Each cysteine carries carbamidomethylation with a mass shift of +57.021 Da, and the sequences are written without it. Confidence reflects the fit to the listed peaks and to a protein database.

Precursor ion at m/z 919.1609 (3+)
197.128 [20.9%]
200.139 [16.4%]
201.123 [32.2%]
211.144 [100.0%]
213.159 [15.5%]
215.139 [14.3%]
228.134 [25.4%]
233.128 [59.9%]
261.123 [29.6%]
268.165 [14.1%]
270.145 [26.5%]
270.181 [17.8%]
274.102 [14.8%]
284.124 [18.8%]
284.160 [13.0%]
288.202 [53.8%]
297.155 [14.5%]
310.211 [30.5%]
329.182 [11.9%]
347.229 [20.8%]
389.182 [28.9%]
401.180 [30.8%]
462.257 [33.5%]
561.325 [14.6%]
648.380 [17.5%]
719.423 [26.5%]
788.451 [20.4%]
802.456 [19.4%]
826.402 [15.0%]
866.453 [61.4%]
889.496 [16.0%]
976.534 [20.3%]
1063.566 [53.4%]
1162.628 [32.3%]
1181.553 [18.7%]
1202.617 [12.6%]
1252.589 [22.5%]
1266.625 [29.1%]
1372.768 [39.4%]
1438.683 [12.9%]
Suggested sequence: GLVQLHAM[Oxidation]PYGTVPIVSSTGGLVDTVK
Probability correct: 99%
Molecular formula: C123H203N31O38S; Monoisotopic mass: 2754.4626 Da; Precursor mass error: -0.6 ppm; Intensity explained: 46%; Bonds covered: 13 of 26; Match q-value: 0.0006; Peptide ends: one end was not made by the enzyme
What each peak is:
197.128 [20.9%] "?"
200.139 [16.4%] "?"
201.123 [32.2%] "?"
211.144 [100.0%] "?"
213.159 [15.5%] "?"
215.139 [14.3%] "?"
228.134 [25.4%] "internal GGL"
233.128 [59.9%] "?"
261.123 [29.6%] "?"
268.165 [14.1%] "?"
270.145 [26.5%] "?"
270.181 [17.8%] "b3"
274.102 [14.8%] "?"
284.124 [18.8%] "?"
284.160 [13.0%] "?"
288.202 [53.8%] "?"
297.155 [14.5%] "?"
310.211 [30.5%] "internal VPI"
329.182 [11.9%] "internal TGGL"
347.229 [20.8%] "y3"
389.182 [28.9%] "?"
401.180 [30.8%] "?"
462.257 [33.5%] "y4"
561.325 [14.6%] "y5"
648.380 [17.5%] "b6"
719.423 [26.5%] "b7"
788.451 [20.4%] "y8"
802.456 [19.4%] "b8-CH4SO"
826.402 [15.0%] "?"
866.453 [61.4%] "b8"
889.496 [16.0%] "y9"
976.534 [20.3%] "y10"
1063.566 [53.4%] "y11"
1162.628 [32.3%] "y12"
1181.553 [18.7%] "?"
1202.617 [12.6%] "?"
1252.589 [22.5%] "?"
1266.625 [29.1%] "b12-H2O"
1372.768 [39.4%] "y14"
1438.683 [12.9%] "?"

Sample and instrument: Protein cleavage by trypsin. The fragmentation method was HCD.